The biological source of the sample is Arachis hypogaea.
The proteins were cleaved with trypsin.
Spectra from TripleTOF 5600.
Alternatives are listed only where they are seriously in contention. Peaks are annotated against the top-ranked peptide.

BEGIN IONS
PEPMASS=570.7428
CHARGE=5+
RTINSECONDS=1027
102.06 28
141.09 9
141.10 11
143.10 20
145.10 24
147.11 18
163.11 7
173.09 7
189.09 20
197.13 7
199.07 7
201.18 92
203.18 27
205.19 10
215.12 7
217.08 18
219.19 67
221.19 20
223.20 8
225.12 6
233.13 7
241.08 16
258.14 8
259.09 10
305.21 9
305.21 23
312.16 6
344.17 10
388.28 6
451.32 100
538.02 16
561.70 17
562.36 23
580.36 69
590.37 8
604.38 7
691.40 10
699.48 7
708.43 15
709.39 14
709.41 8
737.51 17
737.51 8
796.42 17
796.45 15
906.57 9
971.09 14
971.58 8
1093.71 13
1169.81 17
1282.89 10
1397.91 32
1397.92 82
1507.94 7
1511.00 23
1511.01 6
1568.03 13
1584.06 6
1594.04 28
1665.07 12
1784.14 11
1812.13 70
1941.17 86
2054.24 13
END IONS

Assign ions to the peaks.
451.32  y1
580.36  y2
709.41  y3
737.51  b1
1169.81  b2
1282.89  b3
1397.92  b4
1511.01  b5
538.02  b6+++
561.70  b7+++
1812.13  b8
906.57  b8++
1941.17  b9
971.09  b9++
2054.24  b10
562.36  y2-H2O
691.40  y3-H2O
1594.04  b6-H2O
1665.07  b7-H2O
1784.14  a8
173.09  internal TA
189.09  internal SE-CO
199.07  internal SE-H2O
217.08  internal SE
241.08  internal EE-H2O
259.09  internal EE
102.06  Imm-E
305.21  intact tag

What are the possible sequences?
- [iTRAQ8plex]-K[iTRAQ8plex]K[iTRAQ8plex]LDLTAEELSEEK[iTRAQ8plex], 0.99

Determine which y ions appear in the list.
y1, y2 and y3.